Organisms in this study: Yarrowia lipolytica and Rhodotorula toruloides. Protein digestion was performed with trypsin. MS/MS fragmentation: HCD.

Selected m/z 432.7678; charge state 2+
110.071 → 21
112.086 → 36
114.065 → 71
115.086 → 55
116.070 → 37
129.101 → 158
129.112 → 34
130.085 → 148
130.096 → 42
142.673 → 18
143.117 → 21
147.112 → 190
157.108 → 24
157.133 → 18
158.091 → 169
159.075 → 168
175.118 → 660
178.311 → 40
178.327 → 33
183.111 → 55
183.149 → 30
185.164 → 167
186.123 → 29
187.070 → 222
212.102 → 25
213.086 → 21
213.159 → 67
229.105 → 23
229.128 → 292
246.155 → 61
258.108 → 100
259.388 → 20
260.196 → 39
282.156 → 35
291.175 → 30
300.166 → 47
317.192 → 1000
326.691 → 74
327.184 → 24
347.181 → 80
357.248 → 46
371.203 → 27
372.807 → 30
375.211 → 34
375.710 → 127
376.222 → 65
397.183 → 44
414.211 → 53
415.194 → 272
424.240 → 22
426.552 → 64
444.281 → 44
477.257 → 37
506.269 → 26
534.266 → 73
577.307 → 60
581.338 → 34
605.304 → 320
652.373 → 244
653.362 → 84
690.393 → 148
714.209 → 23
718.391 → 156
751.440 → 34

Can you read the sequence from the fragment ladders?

The precursor has m/z 432.7678 and charge 2+, which gives a neutral mass of 863.521 Da.

From the C-terminus, the y series, with water plus one proton (19.018) as its origin:
y1 147.112: +128.094 = K
y2 260.196: +113.084 = L/I
y3 357.248: +97.052 = P
y4 444.281: +87.033 = S
y5 581.338: +137.057 = H
y6 652.373: +71.035 = A
y7 751.440: +99.067 = V
From the last y ion up to MH+: 113.09 = L/I

The matched peptide reads LVAHSPLK and has a calculated mass of 863.523 Da. These steps cannot tell L from I.

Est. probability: 99%
Fragment matches: 110.07 imm H | 129.10 y1-H2O | 130.09 y1-NH3 | 147.11 y1 | 185.16 a2 | 213.16 b2 | 260.20 y2 | 291.18 y5++ | 326.69 y6++ | 357.25 y3 | 376.22 y7++ | 444.28 y4 | 581.34 y5 | 652.37 y6 | 751.44 y7